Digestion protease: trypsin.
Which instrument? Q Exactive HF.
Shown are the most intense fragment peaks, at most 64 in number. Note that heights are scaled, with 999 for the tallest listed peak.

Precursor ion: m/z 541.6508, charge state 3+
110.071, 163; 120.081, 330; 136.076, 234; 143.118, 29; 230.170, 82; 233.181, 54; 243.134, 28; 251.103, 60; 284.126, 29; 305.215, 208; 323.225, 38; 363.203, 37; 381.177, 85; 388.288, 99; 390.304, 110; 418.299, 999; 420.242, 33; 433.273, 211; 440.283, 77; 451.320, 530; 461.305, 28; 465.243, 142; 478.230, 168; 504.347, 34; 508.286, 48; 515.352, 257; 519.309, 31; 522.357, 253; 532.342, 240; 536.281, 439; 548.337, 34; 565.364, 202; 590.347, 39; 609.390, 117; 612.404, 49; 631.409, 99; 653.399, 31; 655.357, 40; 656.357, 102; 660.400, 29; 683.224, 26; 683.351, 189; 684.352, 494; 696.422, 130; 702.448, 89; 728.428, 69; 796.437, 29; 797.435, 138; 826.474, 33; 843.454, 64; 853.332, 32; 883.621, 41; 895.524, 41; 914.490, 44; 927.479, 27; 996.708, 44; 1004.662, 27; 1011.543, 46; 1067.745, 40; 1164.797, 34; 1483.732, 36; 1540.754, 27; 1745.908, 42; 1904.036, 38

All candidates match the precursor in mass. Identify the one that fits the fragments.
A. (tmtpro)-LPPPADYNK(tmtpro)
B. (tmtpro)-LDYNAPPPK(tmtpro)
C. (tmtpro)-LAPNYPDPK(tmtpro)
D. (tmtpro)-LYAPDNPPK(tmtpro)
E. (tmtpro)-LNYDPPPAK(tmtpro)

The answer is A.

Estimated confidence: very high
Fragment ions:
b1	418.299
y1	451.320
b2	515.352
Y immonium	136.076
tag ion	305.215
y2	565.364
int. PPPAD	478.230
a1	390.304
int. PPAD	381.177
y3	728.428
y4	843.454
b3	612.404
y6	1011.543
y5	914.490
b6	895.524
int. PPPA	363.203
y2-17	548.337
int. PAD	284.126